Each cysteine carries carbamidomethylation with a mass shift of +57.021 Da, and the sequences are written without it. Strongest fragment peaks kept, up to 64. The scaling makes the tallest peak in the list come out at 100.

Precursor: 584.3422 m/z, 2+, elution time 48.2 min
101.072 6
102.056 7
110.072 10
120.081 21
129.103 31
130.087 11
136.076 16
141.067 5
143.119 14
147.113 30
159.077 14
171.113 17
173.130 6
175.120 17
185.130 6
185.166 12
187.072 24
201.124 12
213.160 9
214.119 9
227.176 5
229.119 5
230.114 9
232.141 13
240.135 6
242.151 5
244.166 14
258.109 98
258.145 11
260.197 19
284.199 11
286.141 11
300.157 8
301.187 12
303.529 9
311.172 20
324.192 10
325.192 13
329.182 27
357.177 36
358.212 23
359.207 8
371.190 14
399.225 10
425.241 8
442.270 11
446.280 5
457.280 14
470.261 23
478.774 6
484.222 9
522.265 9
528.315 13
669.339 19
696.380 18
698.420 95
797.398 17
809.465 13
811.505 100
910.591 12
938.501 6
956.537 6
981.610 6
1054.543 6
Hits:
1. ADAVLLGAVGGPK (99%)
PTMs: none | Elemental formula: C52H90N14O16 | Precursor mass error: +3.4 ppm | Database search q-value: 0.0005 | Residues whose order the peaks leave open: A1-D2, L6-G7
Matched peaks: 129.10 y1-18 | 130.09 y1-17 | 143.12 internal AV-28 | 147.11 y1 | 159.08 a2 | 171.11 internal AV | 185.17 internal VL-28 | 187.07 b2 | 213.16 internal VL | 227.18 internal LL | 230.11 a3 | 242.15 internal LGA | 244.17 y2 | 258.11 b3 | 284.20 internal AVL | 286.14 internal DAV | 301.19 y3 | 311.17 internal VGGP | 329.18 a4 | 357.18 b4 | 358.21 y4 | 399.23 internal DAVL | 442.27 a5 | 457.28 y5 | 470.26 b5 | 528.32 y6 | 698.42 y8 | 811.51 y9 | 981.61 y11
Further peaks fit a co-eluting peptide: GGVFLLVHDGR (2+, m/z 585.33): 175.12 y1 | 214.12 b3 | 232.14 y2 | 696.38 y6 | 809.47 y7 | 956.54 y8

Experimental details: The sample was sourced from Cohnella sp. The sample: strain: 56 VKM B-36720; genome: JAZDQE000000000; material: culture supernatant (secretome); extract: in-gel tryptic digest. The digesting enzyme was trypsin. Data were collected with HCD fragmentation on Q Exactive HF.